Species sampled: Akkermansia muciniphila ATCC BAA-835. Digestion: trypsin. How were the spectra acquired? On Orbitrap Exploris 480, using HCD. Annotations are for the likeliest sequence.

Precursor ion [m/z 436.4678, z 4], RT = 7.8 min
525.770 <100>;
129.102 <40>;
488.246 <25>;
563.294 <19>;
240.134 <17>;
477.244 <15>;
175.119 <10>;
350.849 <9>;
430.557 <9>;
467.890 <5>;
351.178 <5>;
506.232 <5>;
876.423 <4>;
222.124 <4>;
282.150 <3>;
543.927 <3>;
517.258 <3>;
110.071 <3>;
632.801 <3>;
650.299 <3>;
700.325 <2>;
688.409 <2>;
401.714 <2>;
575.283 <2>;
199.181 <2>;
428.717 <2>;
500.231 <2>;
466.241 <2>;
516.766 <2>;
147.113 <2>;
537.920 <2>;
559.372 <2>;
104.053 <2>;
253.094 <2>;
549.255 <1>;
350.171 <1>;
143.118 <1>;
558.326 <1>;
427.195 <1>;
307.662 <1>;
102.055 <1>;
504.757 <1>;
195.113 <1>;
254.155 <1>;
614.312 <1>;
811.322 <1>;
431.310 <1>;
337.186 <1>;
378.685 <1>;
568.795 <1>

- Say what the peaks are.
  - 175.12: y1 +R
- 431.31: y3 +KK
- 559.37: y4 +Q
- 688.41: y5 +E
- 575.28: y10++
- 632.80: y11++ +D
- 467.89: y12+++ +H
- 506.23: y13+++ +D
- 543.93: y14+++ +I
- 240.13: b4++
- 401.71: y6-NH3++
- 199.18: a2
- 102.06: immonium E
- 104.05: immonium M
- 110.07: immonium H

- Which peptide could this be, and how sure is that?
  IIDHDGDASMEQKKR (confident, 99%)

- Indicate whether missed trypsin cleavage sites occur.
  2, on the C-terminal side of K13 and K14.